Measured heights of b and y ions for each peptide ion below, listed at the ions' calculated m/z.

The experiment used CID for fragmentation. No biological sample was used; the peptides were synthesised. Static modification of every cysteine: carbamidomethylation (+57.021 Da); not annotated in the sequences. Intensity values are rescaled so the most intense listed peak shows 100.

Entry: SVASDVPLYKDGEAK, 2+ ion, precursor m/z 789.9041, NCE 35
258.145 = 1 (b3) / 345.177 = 2 (b4) / 404.214 = 6 (y4) /
460.204 = 6 (b5) / 510.772 = 5 (y9++) / 519.241 = 3 (y5) /
530.787 = 3 (b10++) / 559.272 = 6 (b6) / 560.306 = 8 (y10++) /
617.819 = 3 (y11++) / 647.336 = 7 (y6) / 656.325 = 1 (b7) /
661.335 = 10 (y12++) / 696.854 = 31 (y13++) / 716.851 = 2 (b14++) /
746.388 = 3 (y14++) / 769.409 = 1 (b8) / 810.399 = 5 (y7) /
923.483 = 3 (y8) / 932.472 = 2 (b9) / 1020.536 = 100 (y9) /
1119.604 = 14 (y10) / 1175.594 = 11 (b11) / 1234.631 = 6 (y11) /
1321.663 = 4 (y12) / 1361.658 = 8 (b13) / 1392.701 = 5 (y13) /
1432.695 = 2 (b14)

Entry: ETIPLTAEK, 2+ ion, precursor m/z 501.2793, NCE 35
231.098 = 2 (b2) / 276.155 = 3 (y2) / 281.166 = 2 (y5++) /
329.692 = 59 (y6++) / 344.182 = 4 (b3) / 347.193 = 11 (y3) /
386.234 = 6 (y7++) / 436.758 = 2 (y8++) / 448.240 = 13 (y4) /
561.324 = 4 (y5) / 658.377 = 100 (y6) / 771.461 = 4 (y7) /
855.446 = 1 (b8) / 872.509 = 10 (y8)

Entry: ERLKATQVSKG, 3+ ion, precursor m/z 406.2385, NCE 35
195.621 = 8 (y4++) / 204.134 = 15 (y2) / 259.650 = 4 (y5++) /
286.151 = 15 (b2) / 291.166 = 100 (y3) / 299.687 = 27 (b5++) /
310.174 = 38 (y6++) / 345.693 = 8 (y7++) / 350.211 = 19 (b6++) /
390.235 = 96 (y4) / 399.235 = 8 (b3) / 414.240 = 12 (b7++) /
463.775 = 19 (b8++) / 466.282 = 27 (y9++) / 507.291 = 46 (b9++) /
518.293 = 35 (y5) / 527.330 = 58 (b4) / 571.338 = 38 (b10++) /
598.367 = 27 (b5) / 619.341 = 19 (y6) / 690.378 = 12 (y7) /
699.415 = 4 (b6)

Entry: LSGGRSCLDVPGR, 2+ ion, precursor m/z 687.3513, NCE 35
329.193 = 8 (y3) / 428.262 = 83 (y4) / 471.267 = 2 (b5) /
543.289 = 2 (y5) / 587.293 = 2 (y11++) / 630.809 = 1 (y12++) /
656.373 = 2 (y6) / 816.403 = 2 (y7) / 831.414 = 1 (b8) /
903.435 = 5 (y8) / 946.441 = 100 (b9) / 1045.510 = 11 (b10) /
1199.584 = 2 (b12)

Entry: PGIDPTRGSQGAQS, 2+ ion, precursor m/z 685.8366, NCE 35
234.108 = 2 (y2) / 268.166 = 7 (b3) / 369.201 = 1 (b7++) /
383.193 = 66 (b4) / 480.245 = 1 (b5) / 490.226 = 1 (y5) /
494.744 = 5 (y10++) / 505.257 = 2 (b10++) / 533.767 = 3 (b11++) /
552.257 = 2 (y11++) / 569.286 = 4 (b12++) / 577.258 = 3 (y6) /
581.293 = 3 (b6) / 608.799 = 2 (y12++) / 633.315 = 71 (b13++) /
637.310 = 38 (y13++) / 737.394 = 7 (b7) / 790.380 = 2 (y8) /
794.416 = 4 (b8) / 881.448 = 3 (b9) / 988.481 = 100 (y10) /
1009.506 = 10 (b10) / 1066.528 = 3 (b11) / 1103.508 = 10 (y11) /
1137.565 = 17 (b12) / 1216.592 = 2 (y12)

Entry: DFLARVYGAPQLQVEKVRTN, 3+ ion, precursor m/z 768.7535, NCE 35
263.103 = 3 (b2) / 309.190 = 2 (y5++) / 373.711 = 3 (y6++) /
376.187 = 2 (b3) / 390.210 = 9 (y3) / 423.246 = 5 (y7++) /
447.224 = 2 (b4) / 461.743 = 1 (b8++) / 487.275 = 4 (y8++) /
489.278 = 15 (y4) / 497.261 = 3 (b9++) / 543.817 = 8 (y9++) /
545.788 = 2 (b10++) / 603.325 = 6 (b5) / 607.846 = 2 (y10++) /
609.817 = 7 (b11++) / 617.373 = 23 (y5) / 656.373 = 45 (y11++) /
666.359 = 13 (b12++) / 691.891 = 8 (y12++) / 702.393 = 14 (b6) /
720.402 = 8 (y13++) / 730.388 = 31 (b13++) / 746.416 = 44 (y6) /
779.922 = 2 (b14++) / 801.934 = 4 (y14++) / 844.444 = 4 (b15++) /
845.484 = 45 (y7) / 851.468 = 6 (y15++) / 865.457 = 17 (b7) /
908.491 = 2 (b16++) / 922.478 = 12 (b8) / 929.518 = 3 (y16++) /
958.025 = 15 (b17++) / 965.037 = 13 (y17++) / 973.543 = 28 (y8) /
993.515 = 100 (b9) / 1021.579 = 7 (y18++) / 1036.076 = 1 (b18++) /
1086.627 = 17 (y9) / 1090.568 = 1 (b10) / 1214.685 = 3 (y10) /
1218.627 = 18 (b11) / 1311.738 = 3 (y11) / 1331.711 = 7 (b12) /
1459.769 = 4 (b13) / 1558.838 = 2 (b14) / 1687.880 = 2 (b15)

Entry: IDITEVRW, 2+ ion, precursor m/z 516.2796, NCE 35
205.097 = 39 (y1) / 229.118 = 40 (b2) / 295.158 = 4 (y4++) /
342.202 = 21 (b3) / 361.198 = 16 (y2) / 402.224 = 19 (y6++) /
414.235 = 63 (b7++) / 460.267 = 16 (y3) / 589.309 = 2 (y4) /
671.361 = 18 (b6) / 690.357 = 45 (y5) / 803.441 = 79 (y6) /
827.462 = 100 (b7) / 918.468 = 2 (y7)